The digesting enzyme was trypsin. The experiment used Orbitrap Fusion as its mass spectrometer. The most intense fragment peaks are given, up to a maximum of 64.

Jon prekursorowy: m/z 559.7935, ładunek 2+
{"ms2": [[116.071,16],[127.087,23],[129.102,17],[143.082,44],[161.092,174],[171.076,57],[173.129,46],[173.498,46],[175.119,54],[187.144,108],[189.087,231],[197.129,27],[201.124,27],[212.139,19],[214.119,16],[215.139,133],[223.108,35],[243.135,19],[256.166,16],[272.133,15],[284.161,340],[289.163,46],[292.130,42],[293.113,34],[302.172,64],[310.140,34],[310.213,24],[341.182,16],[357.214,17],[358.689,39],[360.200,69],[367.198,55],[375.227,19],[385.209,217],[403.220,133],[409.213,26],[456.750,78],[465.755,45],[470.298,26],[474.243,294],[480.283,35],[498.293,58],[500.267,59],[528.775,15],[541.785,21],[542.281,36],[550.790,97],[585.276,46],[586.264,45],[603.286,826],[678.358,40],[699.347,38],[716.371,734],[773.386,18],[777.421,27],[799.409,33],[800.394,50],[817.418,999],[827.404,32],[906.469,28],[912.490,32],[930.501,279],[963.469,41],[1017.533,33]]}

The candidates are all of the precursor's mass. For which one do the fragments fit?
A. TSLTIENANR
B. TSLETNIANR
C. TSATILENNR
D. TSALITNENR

A, TSLTIENANR.

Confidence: near certain, 99%
Assignments: y(1) at 175.119 | y(2) at 289.163 | y(3) at 360.200 | y(4) at 474.243 | y(5) at 603.286 | y(6) at 716.371 | y(6)^2+ at 358.689 | y(7) at 817.418 | y(7)^2+ at 409.213 | y(8) at 930.501 | y(8)^2+ at 465.755 | y(9) at 1017.533 | b(2) at 189.087 | b(3) at 302.172 | b(4) at 403.220 | y(2)-NH3 at 272.133 | y(5)-H2O at 585.276 | y(5)-NH3 at 586.264 | y(6)-NH3 at 699.347 | y(7)-H2O at 799.409 | y(7)-NH3 at 800.394 | y(8)-H2O at 912.490 | y(8)-H2O^2+ at 456.750 | y(9)-H2O^2+ at 500.267 | b(2)-H2O at 171.076 | b(3)-H2O at 284.161 | b(4)-H2O at 385.209 | b(5)-H2O at 498.293 | a(2) at 161.092 | a(4) at 375.227 | parent-H2O^2+ at 550.790 | internal-SL-CO at 173.129 | internal-LT-CO at 187.144 | internal-LT-H2O at 197.129 | internal-SL at 201.124 | internal-LT at 215.139 | internal-IE at 243.135